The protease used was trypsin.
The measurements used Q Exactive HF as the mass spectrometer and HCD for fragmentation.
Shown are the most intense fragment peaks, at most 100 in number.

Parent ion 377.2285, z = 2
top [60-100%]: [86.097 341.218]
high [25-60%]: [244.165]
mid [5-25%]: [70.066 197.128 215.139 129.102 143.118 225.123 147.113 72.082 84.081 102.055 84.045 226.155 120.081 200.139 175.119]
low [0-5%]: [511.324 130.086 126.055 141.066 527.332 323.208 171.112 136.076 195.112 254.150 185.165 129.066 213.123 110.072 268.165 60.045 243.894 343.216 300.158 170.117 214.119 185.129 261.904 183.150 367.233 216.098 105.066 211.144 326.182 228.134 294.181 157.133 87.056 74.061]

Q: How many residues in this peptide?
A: Peptide length = 7 residues.

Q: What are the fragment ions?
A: 147.113 y1 +K, 244.165 y2 +P, 341.218 y3 +P, 511.324 y5 +GL, 300.158 b3 +ELG, 129.102 y1-H2O, 130.086 y1-NH3, 226.155 y2-H2O, 323.208 y3-H2O, 225.123 b2-H2O, 102.055 a1, 215.139 a2, 143.118 int. LG-CO, 171.112 int. LG, 183.150 int. LP-CO, 195.112 int. PP, 211.144 int. LP, 268.165 int. GLP, 70.066 P immonium, 84.045 E-H2O immonium, 84.081 K-NH3 immonium, 86.097 L/I immonium

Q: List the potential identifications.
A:
* ELGLPPK | 99%

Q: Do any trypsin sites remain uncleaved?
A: None were missed.

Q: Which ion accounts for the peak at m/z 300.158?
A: The identity of the m/z 300.158 peak is b3: the first 3 residues (ELG), charge 1+.